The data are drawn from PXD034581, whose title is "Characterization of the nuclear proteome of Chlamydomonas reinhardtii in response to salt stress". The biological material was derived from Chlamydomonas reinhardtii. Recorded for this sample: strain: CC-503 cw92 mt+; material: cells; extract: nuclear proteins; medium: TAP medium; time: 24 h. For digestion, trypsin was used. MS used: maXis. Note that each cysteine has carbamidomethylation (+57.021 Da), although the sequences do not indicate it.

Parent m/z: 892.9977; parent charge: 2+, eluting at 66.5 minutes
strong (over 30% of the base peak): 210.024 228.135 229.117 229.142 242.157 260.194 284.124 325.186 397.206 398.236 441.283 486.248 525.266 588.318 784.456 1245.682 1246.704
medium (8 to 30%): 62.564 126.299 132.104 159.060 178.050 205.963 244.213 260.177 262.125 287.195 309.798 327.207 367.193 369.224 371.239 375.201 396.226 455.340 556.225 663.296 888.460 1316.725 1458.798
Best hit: VQVAAASLNFPDALQIK
ID confidence: probable, 90%
Monoisotopic mass: 1783.9832 Da
Mass error: -1.3 ppm
Share of listed intensity explained: 37%
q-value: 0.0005
Protein: Enoyl reductase (ER) domain-containing protein (CHLRE_16g674050v5, A0A2K3CVJ6)
Residues: 38-54
Taxon: Chlamydomonas reinhardtii
Measured neutral mass: 1783.981 Da
Fragment annotation: b2 = 228.14; y2 = 260.19; internal PDA = 284.12; b3 = 327.21; internal LNF = 375.20; internal PDAL = 397.21; b4 = 398.24; internal PDALQ = 525.27; y7 = 784.46; y11 = 1245.68; y12 = 1316.73; y14 = 1458.80